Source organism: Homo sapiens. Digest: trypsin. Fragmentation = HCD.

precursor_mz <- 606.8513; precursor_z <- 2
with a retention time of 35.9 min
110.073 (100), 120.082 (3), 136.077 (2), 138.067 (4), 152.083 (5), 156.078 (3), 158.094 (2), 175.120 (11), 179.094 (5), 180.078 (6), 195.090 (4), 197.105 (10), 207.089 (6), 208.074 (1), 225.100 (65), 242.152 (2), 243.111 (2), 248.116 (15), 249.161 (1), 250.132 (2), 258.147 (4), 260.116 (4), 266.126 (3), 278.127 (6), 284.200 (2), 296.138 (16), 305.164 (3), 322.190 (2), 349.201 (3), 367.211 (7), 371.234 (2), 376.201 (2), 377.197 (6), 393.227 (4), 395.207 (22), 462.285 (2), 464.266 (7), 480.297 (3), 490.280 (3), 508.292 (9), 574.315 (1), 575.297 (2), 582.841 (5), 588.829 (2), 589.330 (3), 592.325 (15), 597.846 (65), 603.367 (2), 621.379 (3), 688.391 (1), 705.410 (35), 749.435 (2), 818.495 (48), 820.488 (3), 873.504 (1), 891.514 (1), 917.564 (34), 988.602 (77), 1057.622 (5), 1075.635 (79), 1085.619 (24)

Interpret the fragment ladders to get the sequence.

The precursor is at m/z 606.8513, its charge is 2+, and its neutral mass is 1211.688 Da.

y ladder (C-terminus first), start = water + proton (19.018):
y1 175.120: +156.102 = R
y2 322.190: +147.070 = F
y3 393.227: +71.037 = A
y4 464.266: +71.039 = A
y5 592.325: +128.059 = Q
y6 705.410: +113.085 = L/I
y7 818.495: +113.085 = L/I
y8 917.564: +99.069 = V
y9 988.602: +71.038 = A
y10 1075.635: +87.033 = S
From the end of the y ladder to the whole peptide (MH+): 137.06 = H

Stepping through the b ions from the N-terminus, beginning from a proton (1.007):
b2 225.100: +224.093 = a gap (could be H + S, in either order)
b3 296.138: +71.038 = A
b4 395.207: +99.069 = V
b5 508.292: +113.085 = L/I
b6 621.379: +113.087 = L/I
b7 749.435: +128.056 = Q
b9 891.514: +142.079 = tentatively A + A
Step from the final b ion to the whole peptide (MH+ - H2O): 303.17 = a gap (could be F + R, in either order)

The peptide comes out as HSAVILQAAFR, calculated mass 1211.677 Da. The steps do not tell L from I, so the letters chosen there are not shown by the ladders.

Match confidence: confident, 99%
Peak annotations: 175.120 = y1 +R, 322.190 = y2 +F, 393.227 = y3 +A, 464.266 = y4 +A, 592.325 = y5 +Q, 705.410 = y6 +L, 818.495 = y7 +I, 917.564 = y8 +V, 988.602 = y9 +A, 1075.635 = y10 +S, 225.100 = b2 +HS, 296.138 = b3 +A, 395.207 = b4 +V, 508.292 = b5 +I, 621.379 = b6 +L, 749.435 = b7 +Q, 891.514 = b9 +AA, 158.094 = y1-NH3, 305.164 = y2-NH3, 376.201 = y3-NH3, 575.297 = y5-NH3, 1057.622 = y10-H2O, 207.089 = b2-H2O, 278.127 = b3-H2O, 377.197 = b4-H2O, 490.280 = b5-H2O, 603.367 = b6-H2O, 873.504 = b9-H2O, 197.105 = a2, 367.211 = a4, 480.297 = a5, 597.846 = p-H2O²⁺, 242.152 = LQ internal, 258.147 = SAV internal, 284.200 = AVI internal, 371.234 = SAVI internal, 110.073 = imm(H), 120.082 = imm(F)